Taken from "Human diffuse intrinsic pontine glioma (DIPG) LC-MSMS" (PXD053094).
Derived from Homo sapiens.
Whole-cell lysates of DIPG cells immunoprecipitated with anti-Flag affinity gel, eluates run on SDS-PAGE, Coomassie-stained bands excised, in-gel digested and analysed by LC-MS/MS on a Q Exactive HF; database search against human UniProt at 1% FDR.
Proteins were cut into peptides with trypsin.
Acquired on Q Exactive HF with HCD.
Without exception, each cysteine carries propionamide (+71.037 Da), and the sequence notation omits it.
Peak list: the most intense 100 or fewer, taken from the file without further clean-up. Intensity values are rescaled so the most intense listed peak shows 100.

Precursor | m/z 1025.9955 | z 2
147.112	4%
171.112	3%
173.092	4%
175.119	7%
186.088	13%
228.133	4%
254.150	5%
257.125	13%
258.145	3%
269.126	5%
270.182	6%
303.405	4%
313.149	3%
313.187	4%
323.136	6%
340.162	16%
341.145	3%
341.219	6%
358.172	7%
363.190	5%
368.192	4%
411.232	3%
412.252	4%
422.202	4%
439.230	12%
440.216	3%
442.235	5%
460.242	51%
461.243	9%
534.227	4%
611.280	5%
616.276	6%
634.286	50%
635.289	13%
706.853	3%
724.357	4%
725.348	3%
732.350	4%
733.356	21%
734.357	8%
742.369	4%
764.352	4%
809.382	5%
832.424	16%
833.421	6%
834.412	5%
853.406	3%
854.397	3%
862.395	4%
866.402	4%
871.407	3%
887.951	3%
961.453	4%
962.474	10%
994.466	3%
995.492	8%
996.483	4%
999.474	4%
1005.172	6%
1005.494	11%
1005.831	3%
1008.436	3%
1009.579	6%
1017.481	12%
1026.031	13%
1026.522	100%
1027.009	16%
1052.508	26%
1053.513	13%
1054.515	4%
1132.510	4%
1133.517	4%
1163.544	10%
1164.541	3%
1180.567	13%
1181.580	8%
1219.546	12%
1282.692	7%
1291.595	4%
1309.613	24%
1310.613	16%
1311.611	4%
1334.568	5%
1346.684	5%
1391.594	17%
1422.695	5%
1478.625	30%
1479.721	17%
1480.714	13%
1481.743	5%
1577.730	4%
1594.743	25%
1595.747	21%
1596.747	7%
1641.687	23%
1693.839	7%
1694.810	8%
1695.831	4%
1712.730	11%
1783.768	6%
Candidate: ANATVDGLEQGYVVCPSEK
Confidence: 99%
PTMs: only the fixed ones; Molecular formula: C87H139N23O32S; Calculated monoisotopic mass: 2049.9677 Da; Precursor error: +4.3 ppm; Intensity explained: 57%; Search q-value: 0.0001; Source protein: ATP-dependent RNA helicase DDX18 (DDX18, Q9NVP1); Protein positions: 393-411; Protein's organism: Homo sapiens; Order not shown by the fragments: A1-N2, S17-E18
What each peak is: y1 +K at 147.112, y3 +SE at 363.190, y4 +P at 460.242, y5 +C at 634.286, y6 +V at 733.356, y7 +V at 832.424, y8 +Y at 995.492, y9 +G at 1052.508, y10 +Q at 1180.567, y11 +E at 1309.613, y12 +L at 1422.695, y13 +G at 1479.721, y14 +D at 1594.743, b2 +AN at 186.088, b3 +A at 257.125, b4 +T at 358.172, b8 at 742.369, b9 +E at 871.407, b10 +Q at 999.474, b12 +GY at 1219.546, y2-H2O at 258.145, y4-H2O at 442.235, y5-H2O at 616.276, y10-NH3 at 1163.544, y11-H2O at 1291.595, y14-NH3 at 1577.730, b4-H2O at 340.162, b4-NH3 at 341.145, b5-H2O at 439.230, b5-NH3 at 440.216, b7-H2O at 611.280, b8-H2O at 724.357, b8-NH3 at 725.348, b9-H2O at 853.406, b9-NH3 at 854.397, prec-NH3++ at 1017.481, internal GL at 171.112, internal AT at 173.092, y4 13C at 461.243, y5 13C at 635.289, y6 13C at 734.357, y7 13C at 833.421, y9 13C at 1053.513, y9 13C2 at 1054.515, y10-NH3 13C at 1164.541, y10 13C at 1181.580, y11 13C at 1310.613, y11 13C2 at 1311.611, y13 13C at 1480.714, y14 13C at 1595.747, y14 13C2 at 1596.747